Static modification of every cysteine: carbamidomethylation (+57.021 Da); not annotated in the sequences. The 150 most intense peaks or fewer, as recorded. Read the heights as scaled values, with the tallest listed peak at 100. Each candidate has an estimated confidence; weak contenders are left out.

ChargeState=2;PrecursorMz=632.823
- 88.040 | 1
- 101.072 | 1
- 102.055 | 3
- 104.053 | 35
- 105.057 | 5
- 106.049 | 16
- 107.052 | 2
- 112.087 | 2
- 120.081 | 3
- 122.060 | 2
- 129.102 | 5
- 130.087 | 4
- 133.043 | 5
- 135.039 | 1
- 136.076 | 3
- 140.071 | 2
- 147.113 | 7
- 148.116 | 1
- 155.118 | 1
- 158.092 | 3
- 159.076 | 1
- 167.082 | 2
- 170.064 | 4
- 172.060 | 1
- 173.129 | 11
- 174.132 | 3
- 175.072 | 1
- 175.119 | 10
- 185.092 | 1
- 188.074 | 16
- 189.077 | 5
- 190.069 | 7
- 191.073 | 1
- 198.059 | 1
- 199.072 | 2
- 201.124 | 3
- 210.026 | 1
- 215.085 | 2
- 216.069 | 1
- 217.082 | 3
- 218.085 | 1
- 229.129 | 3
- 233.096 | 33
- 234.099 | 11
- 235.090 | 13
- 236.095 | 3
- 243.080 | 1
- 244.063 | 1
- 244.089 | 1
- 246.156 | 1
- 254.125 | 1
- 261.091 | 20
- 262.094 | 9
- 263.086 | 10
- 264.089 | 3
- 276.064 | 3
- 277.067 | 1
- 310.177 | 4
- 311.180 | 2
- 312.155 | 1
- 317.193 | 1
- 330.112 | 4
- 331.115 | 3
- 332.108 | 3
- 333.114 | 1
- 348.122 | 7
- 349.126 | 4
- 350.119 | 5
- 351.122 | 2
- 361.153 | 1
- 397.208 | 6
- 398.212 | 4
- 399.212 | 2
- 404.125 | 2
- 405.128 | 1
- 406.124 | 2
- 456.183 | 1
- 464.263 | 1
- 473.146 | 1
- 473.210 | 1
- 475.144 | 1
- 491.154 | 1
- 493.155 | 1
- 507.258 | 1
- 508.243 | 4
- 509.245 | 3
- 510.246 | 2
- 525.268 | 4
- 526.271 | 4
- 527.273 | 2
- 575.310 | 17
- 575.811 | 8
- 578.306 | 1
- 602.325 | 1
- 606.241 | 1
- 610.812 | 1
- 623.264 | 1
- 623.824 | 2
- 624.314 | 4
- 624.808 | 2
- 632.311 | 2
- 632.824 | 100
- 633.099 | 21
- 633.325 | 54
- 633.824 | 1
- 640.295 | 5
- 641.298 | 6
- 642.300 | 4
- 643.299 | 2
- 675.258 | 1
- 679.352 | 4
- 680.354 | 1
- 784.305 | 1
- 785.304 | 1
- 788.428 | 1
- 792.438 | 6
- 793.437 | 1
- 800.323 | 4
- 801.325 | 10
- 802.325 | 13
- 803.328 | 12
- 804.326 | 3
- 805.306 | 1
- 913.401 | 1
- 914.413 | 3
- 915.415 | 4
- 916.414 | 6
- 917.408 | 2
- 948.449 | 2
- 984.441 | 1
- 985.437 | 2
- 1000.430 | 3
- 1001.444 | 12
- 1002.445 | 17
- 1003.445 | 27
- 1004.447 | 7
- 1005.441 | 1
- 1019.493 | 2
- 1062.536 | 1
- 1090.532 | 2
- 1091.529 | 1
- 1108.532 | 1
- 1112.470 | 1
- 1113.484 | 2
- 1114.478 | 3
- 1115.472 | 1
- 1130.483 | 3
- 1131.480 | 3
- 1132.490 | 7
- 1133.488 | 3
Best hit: DSNRLTNFAAR (prob. 0.99)
Chemical formula: C52H85N19O18
Backbone bonds with an ion: 8 of 10
Protein: Treble clef zinc finger domain-containing protein (LtaPh_1803400, A0A640KEX0)
Taxon: Leishmania tarentolae
Precursor neutral mass: 1263.631 Da
Residues whose order the peaks leave open: S2-R4
Peak assignments:
a1+ 88.040
R-NH3 immonium 112.087
F immonium 120.081
y1-NH3+ 158.092
a2+ 175.072
y1+ 175.119
y2-NH3+ 229.129
y2+ 246.156
y3+ 317.193
b4-NH3+ 456.183
y4+ 464.263
b4+ 473.210
y10++ 575.310
y10++ isotope 575.811
y5+ 578.306
parent-H2O++ 623.824
parent-NH3++ 624.314
parent++ 632.824
parent++ isotope 633.325
parent++ 2nd isotope 633.824
y6+ 679.352
y6+ isotope 680.354
y7+ 792.438
y7+ isotope 793.437
b8+ 948.449
b9+ 1019.493
a10+ 1062.536
b10+ 1090.532
b10+ isotope 1091.529

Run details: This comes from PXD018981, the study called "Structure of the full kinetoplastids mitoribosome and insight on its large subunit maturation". Organisms in this study: Leishmania tarentolae and Trypanosoma cruzi cruzi. Proteins were proteolysed with trypsin. The peptides were measured on Q Exactive.